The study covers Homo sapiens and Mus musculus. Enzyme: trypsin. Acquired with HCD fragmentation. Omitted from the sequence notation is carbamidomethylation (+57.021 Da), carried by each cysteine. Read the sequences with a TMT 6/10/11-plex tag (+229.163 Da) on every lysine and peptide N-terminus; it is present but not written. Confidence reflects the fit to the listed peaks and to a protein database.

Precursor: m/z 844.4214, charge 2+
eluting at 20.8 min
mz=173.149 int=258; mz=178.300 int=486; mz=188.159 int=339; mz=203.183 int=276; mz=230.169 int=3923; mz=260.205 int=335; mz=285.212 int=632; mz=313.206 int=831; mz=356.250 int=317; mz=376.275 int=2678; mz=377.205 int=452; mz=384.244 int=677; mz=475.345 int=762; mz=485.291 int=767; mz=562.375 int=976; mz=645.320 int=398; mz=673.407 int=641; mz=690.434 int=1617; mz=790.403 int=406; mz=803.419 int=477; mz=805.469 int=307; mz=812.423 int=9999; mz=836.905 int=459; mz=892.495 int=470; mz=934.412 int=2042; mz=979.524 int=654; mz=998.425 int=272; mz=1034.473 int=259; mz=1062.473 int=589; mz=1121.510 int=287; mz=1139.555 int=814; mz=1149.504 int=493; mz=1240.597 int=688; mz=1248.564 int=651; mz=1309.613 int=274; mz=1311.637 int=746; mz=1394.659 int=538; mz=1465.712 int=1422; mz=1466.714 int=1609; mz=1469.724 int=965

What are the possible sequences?
  M(+15.99)ATCSSDQSVK | 0.99

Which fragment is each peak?
prec-CH4SO++ 812.42
cleaved tag 230.17
y(1) 376.28
b(7)-CH4SO 934.41
y(4) 690.43
y(3) 562.38
y(8) 1139.56
b(3)-CH4SO 485.29
y(2) 475.35
y(10) 1311.64
y(9) 1240.60
b(2)-CH4SO 384.24
y(7) 979.52
b(10)-CH4SO 1248.56
y(4)-NH3 673.41
b(8)-CH4SO 1062.47
b(9)-CH4SO 1149.50
y(6) 892.50
b(1) 377.21
b(4)-CH4SO 645.32
y(5) 805.47

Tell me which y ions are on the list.
y1, y2, y3, y4, y5, y6, y7, y8, y9 and y10.